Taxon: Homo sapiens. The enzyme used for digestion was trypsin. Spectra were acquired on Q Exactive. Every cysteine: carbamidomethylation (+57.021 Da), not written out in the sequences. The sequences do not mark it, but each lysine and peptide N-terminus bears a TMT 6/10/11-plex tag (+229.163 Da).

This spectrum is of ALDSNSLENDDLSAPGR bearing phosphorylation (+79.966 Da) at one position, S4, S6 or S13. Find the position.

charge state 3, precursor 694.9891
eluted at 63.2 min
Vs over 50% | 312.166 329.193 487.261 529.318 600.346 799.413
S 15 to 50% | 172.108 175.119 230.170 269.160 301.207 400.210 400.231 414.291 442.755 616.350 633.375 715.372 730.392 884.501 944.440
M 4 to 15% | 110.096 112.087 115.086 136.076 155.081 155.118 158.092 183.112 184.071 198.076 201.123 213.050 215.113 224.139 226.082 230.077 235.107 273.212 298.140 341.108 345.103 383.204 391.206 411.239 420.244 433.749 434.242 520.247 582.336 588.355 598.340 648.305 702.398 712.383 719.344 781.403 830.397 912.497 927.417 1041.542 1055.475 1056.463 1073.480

b4+ at 616.350 and b5+ at 730.392 can be matched with the modification on S6, but not with it on S4. What is seen for y5+ at 487.261, y6+ at 600.346 and y7+ at 715.372 fits S6 and does not fit S13. The modification is located at S6, i.e. ALDSNS(ph)LENDDLSAPGR.

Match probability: 99%
Interpreted peaks: 175.119 (y1+); 329.193 (y3+); 400.231 (y4+); 487.261 (y5+); 600.346 (y6+); 715.372 (y7+); 830.397 (y8+); 944.440 (y9+); 1073.480 (y10+); 301.207 (b1+); 414.291 (b2+); 529.318 (b3+); 616.350 (b4+); 730.392 (b5+); 158.092 (y1-NH3+); 215.113 (y2-NH3+); 312.166 (y3-NH3+); 383.204 (y4-NH3+); 582.336 (y6-H2O+); 927.417 (y9-NH3+); 1055.475 (y10-H2O+); 1056.463 (y10-NH3+); 598.340 (b4-H2O+); 712.383 (b5-H2O+); 799.413 (b6-H3PO4+); 912.497 (b7-H3PO4+); 1041.542 (b8-H3PO4+); 273.212 (a1+); 588.355 (a4+); 702.398 (a5+); 155.081 (PG internal); 183.112 (LS-H2O internal); 201.123 (LS internal); 230.077 (ND internal); 345.103 (NDD internal); 112.087 (imm R-NH3); 230.170 (intact tag)